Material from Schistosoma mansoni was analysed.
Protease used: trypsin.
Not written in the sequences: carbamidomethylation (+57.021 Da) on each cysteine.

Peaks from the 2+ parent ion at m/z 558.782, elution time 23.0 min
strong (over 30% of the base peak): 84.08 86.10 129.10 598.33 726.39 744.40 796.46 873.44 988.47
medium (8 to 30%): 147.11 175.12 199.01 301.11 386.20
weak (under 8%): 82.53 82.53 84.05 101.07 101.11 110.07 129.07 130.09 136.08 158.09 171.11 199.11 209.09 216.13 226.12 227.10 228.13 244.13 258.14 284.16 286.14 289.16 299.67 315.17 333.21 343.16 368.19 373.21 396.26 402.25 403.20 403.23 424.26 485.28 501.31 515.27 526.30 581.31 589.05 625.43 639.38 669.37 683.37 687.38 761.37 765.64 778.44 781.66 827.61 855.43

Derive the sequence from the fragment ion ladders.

For precursor m/z 558.782 and charge 2+: neutral mass 1115.549 Da.

y-ion series, C-terminus onward, starting at 19.018 (water plus a proton):
y1 175.12: +156.10 = R
y(n) 289.16: +114.04 = tentatively N, or G + G
y(n) 402.25: +113.09 = L/I
y(n) 501.31: +99.06 = V
y(n) 687.38: +186.07 = a mass that would fit W, or A + D, or E + G
y(n) 744.40: +57.02 = G
y(n) 873.44: +129.04 = E
y(n) 988.47: +115.03 = D
Mass difference, last y ion to MH+: 128.09 = K

What the steps support is KDEG{186.07}VL{114.04}R; they leave the rest open. Mass does not tell L from I, so L stands for either.

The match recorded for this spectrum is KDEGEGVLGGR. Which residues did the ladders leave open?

EG weighs 186.064, for the gap of 186.07.
GG weighs 114.043, for the gap of 114.04.
The peptide's calculated mass is 1115.557 Da.

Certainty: 0.90
Fragment ions:
* 84.05 = imm. E-H2O
* 84.08 = imm. K-NH3
* 86.10 = imm. L/I
* 101.11 = a1
* 158.09 = y1-NH3
* 175.12 = y1
* 216.13 = a2
* 226.12 = b2-H2O
* 227.10 = b2-NH3
* 228.13 = int LGG
* 244.13 = b2
* 286.14 = int EGV
* 289.16 = y3
* 343.16 = int GEGV
* 402.25 = y4
* 501.31 = y5
* 669.37 = y7-H2O
* 687.38 = y7
* 726.39 = y8-H2O
* 744.40 = y8
* 855.43 = y9-H2O
* 873.44 = y9
* 988.47 = y10